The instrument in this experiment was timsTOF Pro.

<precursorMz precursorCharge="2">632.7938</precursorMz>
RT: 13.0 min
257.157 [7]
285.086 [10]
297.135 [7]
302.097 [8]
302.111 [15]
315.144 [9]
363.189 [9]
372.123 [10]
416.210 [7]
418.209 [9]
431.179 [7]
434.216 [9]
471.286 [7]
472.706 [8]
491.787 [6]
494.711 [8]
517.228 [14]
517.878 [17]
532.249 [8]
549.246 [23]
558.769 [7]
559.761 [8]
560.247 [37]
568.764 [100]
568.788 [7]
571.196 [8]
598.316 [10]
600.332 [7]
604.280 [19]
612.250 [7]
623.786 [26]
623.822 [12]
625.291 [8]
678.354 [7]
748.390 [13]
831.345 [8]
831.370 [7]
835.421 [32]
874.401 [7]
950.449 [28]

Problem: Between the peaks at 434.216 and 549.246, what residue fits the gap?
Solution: They sit 115.030 apart, and that matches aspartate (D) (residue mass 115.027).

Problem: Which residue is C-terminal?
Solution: It is lysine (K).

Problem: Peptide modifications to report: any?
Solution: Modifications to report: none.

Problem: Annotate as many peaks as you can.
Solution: 363.189 y3 +SEK; 434.216 y4 +A; 549.246 y5 +D; 748.390 y7 +AK; 835.421 y8 +S; 418.209 y8(2+); 950.449 y9 +D; 568.764 y10(2+) +W; 604.280 y11(2+) +A; 315.144 b3 +GAW; 831.370 b8; 416.210 y4-H2O; 559.761 y10-H2O(2+); 560.247 y10-NH3(2+); 297.135 b3-H2O; 623.786 parent-H2O(2+); 302.111 int. WD

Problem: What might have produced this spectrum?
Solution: GAWDSAKDASEK (prob. 0.99)